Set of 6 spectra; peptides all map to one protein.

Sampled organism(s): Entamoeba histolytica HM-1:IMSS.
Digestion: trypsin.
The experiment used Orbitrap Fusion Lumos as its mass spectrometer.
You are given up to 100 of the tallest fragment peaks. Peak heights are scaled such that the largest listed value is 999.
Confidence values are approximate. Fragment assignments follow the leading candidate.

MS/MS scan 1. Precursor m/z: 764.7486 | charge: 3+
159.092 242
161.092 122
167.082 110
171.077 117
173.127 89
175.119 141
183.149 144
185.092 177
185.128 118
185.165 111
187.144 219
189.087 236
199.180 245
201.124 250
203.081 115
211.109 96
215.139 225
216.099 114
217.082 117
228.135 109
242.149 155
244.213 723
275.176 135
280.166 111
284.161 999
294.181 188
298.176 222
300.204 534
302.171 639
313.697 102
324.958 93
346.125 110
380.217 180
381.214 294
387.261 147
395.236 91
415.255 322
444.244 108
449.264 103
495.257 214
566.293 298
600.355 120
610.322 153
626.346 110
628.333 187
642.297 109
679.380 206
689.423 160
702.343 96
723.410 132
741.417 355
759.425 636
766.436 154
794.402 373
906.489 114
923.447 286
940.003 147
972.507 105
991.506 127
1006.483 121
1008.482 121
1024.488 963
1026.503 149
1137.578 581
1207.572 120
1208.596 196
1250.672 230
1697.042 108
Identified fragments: a2 at 161.092, internal-PS-18 at 167.082, b2-18 at 171.077, internal-SI-28 at 173.127, internal-PS at 185.092, internal-LA at 185.128, internal-LT-28 at 187.144, b2 at 189.087, internal-SI at 201.124, internal-LT at 215.139, internal-QI at 242.149, internal-IPS-18 at 280.166, b3-18 at 284.161, y2 at 294.181, internal-IPS at 298.176, b3 at 302.171, internal-TED at 346.125, y3 at 381.214, a4 at 387.261, b4 at 415.255, internal-LTTQ at 444.244, y4 at 495.257, y5 at 566.293, internal-PSLTTQ at 628.333, y6 at 679.380, y7 at 794.402, y8 at 923.447, y9-18 at 1006.483, y9 at 1024.488, y10 at 1137.578, y11 at 1250.672
Top hit: TSIIPSLTTQIITEDLANSFK
Confidence: 0.99
Could also be: none

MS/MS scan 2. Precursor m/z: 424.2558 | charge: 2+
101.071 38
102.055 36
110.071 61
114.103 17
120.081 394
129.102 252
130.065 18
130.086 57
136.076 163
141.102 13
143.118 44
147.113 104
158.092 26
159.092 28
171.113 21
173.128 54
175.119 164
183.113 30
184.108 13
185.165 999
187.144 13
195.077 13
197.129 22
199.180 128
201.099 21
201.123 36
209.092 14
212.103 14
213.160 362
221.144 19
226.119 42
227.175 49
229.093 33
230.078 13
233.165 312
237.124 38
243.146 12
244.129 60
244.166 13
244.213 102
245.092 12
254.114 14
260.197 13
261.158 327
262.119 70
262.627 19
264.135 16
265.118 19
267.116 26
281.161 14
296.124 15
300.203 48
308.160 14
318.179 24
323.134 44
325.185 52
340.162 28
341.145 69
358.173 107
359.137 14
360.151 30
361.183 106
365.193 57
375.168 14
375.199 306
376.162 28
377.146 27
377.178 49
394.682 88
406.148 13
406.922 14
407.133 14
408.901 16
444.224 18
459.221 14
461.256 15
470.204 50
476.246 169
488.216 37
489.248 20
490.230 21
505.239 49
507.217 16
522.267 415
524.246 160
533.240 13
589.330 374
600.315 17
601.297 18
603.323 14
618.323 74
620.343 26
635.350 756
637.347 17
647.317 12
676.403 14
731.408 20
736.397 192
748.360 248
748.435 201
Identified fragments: immonium F at 120.081, y1-18 at 129.102, y1-17 at 130.086, y1 at 147.113, a2 at 185.165, internal-LL-28 at 199.180, internal-NN-28 at 201.099, b2 at 213.160, internal-LL at 227.175, internal-NN at 229.093, y2-18 at 243.146, y2-17 at 244.129, y2 at 261.158, internal-FN at 262.119, y5(2+) at 318.179, y3-17 at 358.173, y3 at 375.199, internal-FNN at 376.162, internal-LFNN at 489.248, y4-17 at 505.239, y4 at 522.267, y5-17 at 618.323, y5 at 635.350, y6-17 at 731.408, y6 at 748.435
Top hit: VLLFNNK
Confidence: 0.99
Could also be: none

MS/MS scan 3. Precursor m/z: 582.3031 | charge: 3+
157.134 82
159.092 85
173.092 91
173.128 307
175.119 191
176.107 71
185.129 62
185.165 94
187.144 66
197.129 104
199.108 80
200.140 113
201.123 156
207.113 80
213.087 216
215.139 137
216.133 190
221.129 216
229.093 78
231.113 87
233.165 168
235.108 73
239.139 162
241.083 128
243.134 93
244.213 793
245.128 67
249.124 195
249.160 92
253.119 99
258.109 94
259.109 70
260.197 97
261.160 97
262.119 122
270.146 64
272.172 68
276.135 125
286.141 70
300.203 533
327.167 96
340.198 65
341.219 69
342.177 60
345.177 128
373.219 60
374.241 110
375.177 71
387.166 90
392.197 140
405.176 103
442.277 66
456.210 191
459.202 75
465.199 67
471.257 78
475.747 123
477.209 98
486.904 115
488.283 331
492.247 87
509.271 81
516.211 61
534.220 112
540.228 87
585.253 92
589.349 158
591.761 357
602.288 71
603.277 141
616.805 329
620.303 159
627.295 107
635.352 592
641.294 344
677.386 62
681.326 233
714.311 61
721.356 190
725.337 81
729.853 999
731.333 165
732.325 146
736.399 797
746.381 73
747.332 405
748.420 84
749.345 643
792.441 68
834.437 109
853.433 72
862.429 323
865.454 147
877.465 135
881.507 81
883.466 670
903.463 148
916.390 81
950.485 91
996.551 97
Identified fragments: b3(2+) at 173.092, b2-17 at 199.108, b2 at 216.133, y2 at 260.197, b3-18 at 327.167, internal-NNI at 342.177, b3 at 345.177, y3 at 374.241, b6(2+) at 375.177, internal-EFQ-18 at 387.166, internal-EFQ at 405.176, y4-17 at 471.257, internal-TFNN at 477.209, y4 at 488.283, b4 at 492.247, internal-EFQE at 534.220, b5-18 at 602.288, b5-17 at 603.277, b5 at 620.303, y5 at 635.352, a6 at 721.356, b6-18 at 731.333, b6-17 at 732.325, y6 at 736.399, b6 at 749.345, a7 at 834.437, b7 at 862.429, y7-18 at 865.454, y7 at 883.466, y8 at 996.551
Top hit: SKEFQEIFTFNNIK
Confidence: 0.99
Could also be: none

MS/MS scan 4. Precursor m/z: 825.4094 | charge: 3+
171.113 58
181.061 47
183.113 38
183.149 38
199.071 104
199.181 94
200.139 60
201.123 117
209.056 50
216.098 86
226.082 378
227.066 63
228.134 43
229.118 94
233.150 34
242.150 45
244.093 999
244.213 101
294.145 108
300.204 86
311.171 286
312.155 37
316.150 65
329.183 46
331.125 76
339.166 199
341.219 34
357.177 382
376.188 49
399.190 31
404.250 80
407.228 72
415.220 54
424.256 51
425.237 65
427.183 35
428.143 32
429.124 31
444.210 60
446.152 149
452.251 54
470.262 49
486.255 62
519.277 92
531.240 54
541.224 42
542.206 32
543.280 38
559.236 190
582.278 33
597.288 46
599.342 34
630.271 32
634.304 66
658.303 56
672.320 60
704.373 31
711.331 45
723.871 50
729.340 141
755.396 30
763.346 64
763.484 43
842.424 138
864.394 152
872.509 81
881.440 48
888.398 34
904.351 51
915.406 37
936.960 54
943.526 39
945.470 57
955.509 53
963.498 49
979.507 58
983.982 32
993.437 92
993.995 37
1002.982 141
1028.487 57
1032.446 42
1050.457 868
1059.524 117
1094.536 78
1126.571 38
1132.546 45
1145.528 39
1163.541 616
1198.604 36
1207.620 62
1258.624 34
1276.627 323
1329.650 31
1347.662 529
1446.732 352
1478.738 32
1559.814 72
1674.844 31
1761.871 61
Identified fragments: internal-VA at 171.113, internal-NI-28 at 200.139, internal-ID-28 at 201.123, a2 at 216.098, b2-18 at 226.082, b2-17 at 227.066, internal-NI at 228.134, internal-ID at 229.118, b2 at 244.093, internal-SDI at 316.150, a3 at 329.183, internal-DQS at 331.125, b3-18 at 339.166, internal-NII at 341.219, b3 at 357.177, y3 at 404.250, internal-SDIV at 415.220, internal-IDQS at 444.210, internal-DQSD at 446.152, b4-18 at 452.251, b4 at 470.262, y4 at 519.277, y10(2+) at 582.278, y5 at 634.304, y13(2+) at 723.871, y6 at 763.346, y7 at 864.394, y16(2+) at 881.440, b8 at 915.406, y17-17(2+) at 936.960, y17(2+) at 945.470, y8 at 993.437, y18(2+) at 1002.982, b9 at 1028.487, y9-18 at 1032.446, y9 at 1050.457, y19(2+) at 1059.524, y10-18 at 1145.528, y10 at 1163.541, b11 at 1198.604, y11-18 at 1258.624, y11 at 1276.627, y12-18 at 1329.650, y12 at 1347.662, y13 at 1446.732, y14 at 1559.814, y15 at 1674.844, y16 at 1761.871
Top hit: ENIIDQSDIVAIIGETEDDKEK
Confidence: 0.99
Could also be: none

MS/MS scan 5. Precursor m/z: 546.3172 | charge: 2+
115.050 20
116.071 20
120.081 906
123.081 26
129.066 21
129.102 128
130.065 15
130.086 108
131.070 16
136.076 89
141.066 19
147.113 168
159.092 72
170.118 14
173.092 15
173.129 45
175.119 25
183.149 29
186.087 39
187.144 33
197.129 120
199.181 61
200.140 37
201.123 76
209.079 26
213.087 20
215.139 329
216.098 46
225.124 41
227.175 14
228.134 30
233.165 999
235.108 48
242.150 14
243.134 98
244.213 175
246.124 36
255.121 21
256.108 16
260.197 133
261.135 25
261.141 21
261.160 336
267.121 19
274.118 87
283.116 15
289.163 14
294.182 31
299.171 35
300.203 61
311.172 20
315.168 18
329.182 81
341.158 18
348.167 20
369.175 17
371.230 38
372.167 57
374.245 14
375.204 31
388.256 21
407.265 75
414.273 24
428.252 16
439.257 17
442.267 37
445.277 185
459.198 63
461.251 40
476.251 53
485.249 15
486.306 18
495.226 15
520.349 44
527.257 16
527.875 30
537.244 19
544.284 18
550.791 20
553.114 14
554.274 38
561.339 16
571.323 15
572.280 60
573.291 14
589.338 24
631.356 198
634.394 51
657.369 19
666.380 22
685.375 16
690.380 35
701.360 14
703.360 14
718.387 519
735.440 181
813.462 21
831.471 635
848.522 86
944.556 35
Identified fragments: immonium F at 120.081, y1-18 at 129.102, y1-17 at 130.086, y1 at 147.113, immonium W at 159.092, internal-IS-28 at 173.129, internal-GQ at 186.087, internal-II-28 at 199.181, internal-IS at 201.123, internal-II at 227.175, a2 at 233.165, internal-QL at 242.150, internal-SW-28 at 246.124, internal-SW-18 at 256.108, y2 at 260.197, b2 at 261.160, internal-SW at 274.118, internal-GQL at 299.171, y3-17 at 371.230, internal-WGQ at 372.167, b3 at 374.245, y3 at 388.256, y4-17 at 428.252, y4 at 445.277, internal-SWGQ at 459.198, internal-WGQL at 485.249, y5 at 631.356, y6-17 at 701.360, y6 at 718.387, y7-18 at 813.462, y7 at 831.471, y8 at 944.556
Top hit: FIISWGQLK
Confidence: 0.99
Could also be: none

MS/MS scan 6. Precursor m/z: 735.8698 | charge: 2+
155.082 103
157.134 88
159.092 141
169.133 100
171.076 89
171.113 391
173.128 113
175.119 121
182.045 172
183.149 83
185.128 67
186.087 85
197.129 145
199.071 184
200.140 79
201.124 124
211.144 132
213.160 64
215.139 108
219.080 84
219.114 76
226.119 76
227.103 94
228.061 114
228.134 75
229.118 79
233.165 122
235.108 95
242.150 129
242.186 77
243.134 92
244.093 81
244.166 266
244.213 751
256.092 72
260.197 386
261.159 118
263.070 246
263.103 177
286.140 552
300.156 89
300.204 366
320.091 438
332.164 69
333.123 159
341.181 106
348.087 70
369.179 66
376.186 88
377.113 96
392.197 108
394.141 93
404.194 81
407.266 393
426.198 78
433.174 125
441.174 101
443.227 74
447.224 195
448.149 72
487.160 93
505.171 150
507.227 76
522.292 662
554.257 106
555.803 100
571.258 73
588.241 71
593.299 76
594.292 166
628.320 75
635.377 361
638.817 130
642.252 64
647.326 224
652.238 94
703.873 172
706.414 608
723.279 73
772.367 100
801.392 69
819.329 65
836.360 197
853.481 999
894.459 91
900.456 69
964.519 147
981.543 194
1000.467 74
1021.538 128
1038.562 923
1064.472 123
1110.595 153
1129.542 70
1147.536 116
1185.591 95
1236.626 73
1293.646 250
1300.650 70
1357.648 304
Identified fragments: internal-AI-28 at 157.134, b2 at 171.113, internal-AI at 185.128, internal-GQ at 186.087, internal-ID-28 at 201.124, internal-FA at 219.114, internal-ID at 229.118, internal-FI-28 at 233.165, internal-DF-28 at 235.108, y2-18 at 242.186, y2 at 260.197, internal-FI at 261.159, internal-DM[Oxidation] at 263.070, internal-DF at 263.103, b3 at 286.140, internal-AID at 300.156, internal-GDM[Oxidation] at 320.091, internal-M[Oxidation]GQ at 333.123, b4-64 at 369.179, internal-IDF at 376.186, internal-GDM[Oxidation]G at 377.113, internal-GQFA at 404.194, y3 at 407.266, b5-64 at 426.198, b4 at 433.174, internal-FAID at 447.224, internal-DM[Oxidation]GQ at 448.149, y4 at 522.292, b6-64 at 554.257, y10(2+) at 593.299, y5 at 635.377, p-64(2+) at 703.873, y6 at 706.414, b8-64 at 772.367, b8-17 at 819.329, b8 at 836.360, y7 at 853.481, y8-17 at 964.519, y8 at 981.543, b10-64 at 1000.467, y9-17 at 1021.538, y9 at 1038.562, b10 at 1064.472, b11-64 at 1147.536, y10 at 1185.591, y11-64 at 1236.626, y12-64 at 1293.646, y12 at 1357.648
Top hit: IGDM[Oxidation]GQFAIDFIK
Confidence: 0.99
Could also be: none

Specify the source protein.
Uncharacterized protein (EHI_013190, C4LX85).

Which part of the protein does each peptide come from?
VLLFNNK (50-56), SKEFQEIFTFNNIK (203-216), FIISWGQLK (233-241), ENIIDQSDIVAIIGETEDDKEK (408-429), TSIIPSLTTQIITEDLANSFK (459-479), IGDMGQFAIDFIK (669-681).

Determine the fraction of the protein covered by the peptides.
covered=86; length=853 residues; coverage=10%